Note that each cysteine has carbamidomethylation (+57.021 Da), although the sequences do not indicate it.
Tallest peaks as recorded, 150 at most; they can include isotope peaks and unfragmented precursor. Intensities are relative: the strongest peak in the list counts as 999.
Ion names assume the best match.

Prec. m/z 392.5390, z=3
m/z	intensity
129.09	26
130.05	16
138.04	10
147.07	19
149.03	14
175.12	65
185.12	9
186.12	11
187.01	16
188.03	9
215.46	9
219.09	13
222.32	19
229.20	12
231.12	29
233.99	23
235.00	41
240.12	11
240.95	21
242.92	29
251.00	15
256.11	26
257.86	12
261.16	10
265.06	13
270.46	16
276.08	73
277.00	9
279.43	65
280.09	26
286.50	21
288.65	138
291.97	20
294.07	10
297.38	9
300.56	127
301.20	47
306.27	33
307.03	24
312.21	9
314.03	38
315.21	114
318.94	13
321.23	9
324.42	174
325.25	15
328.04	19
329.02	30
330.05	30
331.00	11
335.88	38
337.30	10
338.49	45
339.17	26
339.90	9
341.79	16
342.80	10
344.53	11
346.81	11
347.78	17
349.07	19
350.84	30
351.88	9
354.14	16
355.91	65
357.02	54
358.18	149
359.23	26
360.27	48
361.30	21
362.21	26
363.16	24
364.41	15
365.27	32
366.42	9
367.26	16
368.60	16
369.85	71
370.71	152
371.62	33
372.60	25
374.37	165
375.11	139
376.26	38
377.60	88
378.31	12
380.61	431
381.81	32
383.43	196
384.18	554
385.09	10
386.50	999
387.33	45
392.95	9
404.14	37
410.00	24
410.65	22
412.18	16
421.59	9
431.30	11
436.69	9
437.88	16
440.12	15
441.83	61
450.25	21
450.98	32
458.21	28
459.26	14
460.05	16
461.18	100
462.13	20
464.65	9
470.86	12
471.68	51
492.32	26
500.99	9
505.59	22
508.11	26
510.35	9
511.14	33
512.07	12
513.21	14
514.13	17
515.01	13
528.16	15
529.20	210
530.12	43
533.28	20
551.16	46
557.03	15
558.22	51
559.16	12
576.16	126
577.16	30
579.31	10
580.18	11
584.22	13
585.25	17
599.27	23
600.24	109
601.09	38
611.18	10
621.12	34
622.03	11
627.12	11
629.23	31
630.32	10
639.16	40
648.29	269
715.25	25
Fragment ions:
m/z 175.12: y1
m/z 276.08: y2
m/z 288.65: y5++
m/z 300.56: b6++
m/z 315.21: y6-H2O++
m/z 324.42: y6++
m/z 339.17: b3-H2O
m/z 358.18: b7++
m/z 377.60: b8-H2O++
m/z 404.14: y3
m/z 458.21: b4
m/z 461.18: y4
m/z 462.13: y4 iso1
m/z 529.20: b5
m/z 530.12: b5 iso1
m/z 576.16: y5
m/z 577.16: y5 iso1
m/z 600.24: b6
m/z 601.09: b6 iso1
m/z 715.25: b7
ID: KDLTAADGQTR
Conf.: very high, 99%
PTMs: none
Molecular formula: C47H82N16O19
Theoretical neutral mass: 1174.5942 Da
Backbone bonds with an ion: 7 of 10
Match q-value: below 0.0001
Organism: Escherichia coli
Observed mass: 1174.595 Da

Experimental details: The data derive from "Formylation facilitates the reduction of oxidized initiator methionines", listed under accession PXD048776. Source organism: Escherichia coli. The study asks how formylation or acetylation of initiator methionines affects their oxidation and their enzymatic reduction by methionine sulfoxide reductases. These two runs appear to be in vitro assays of a formylated MobB N-terminal substrate reduced by MsrA or by MsrB. The protein sample was treated with trypsin for digestion. Fragment ions were generated by CID. Low-resolution MS/MS; allow 0.5 m/z on fragment masses.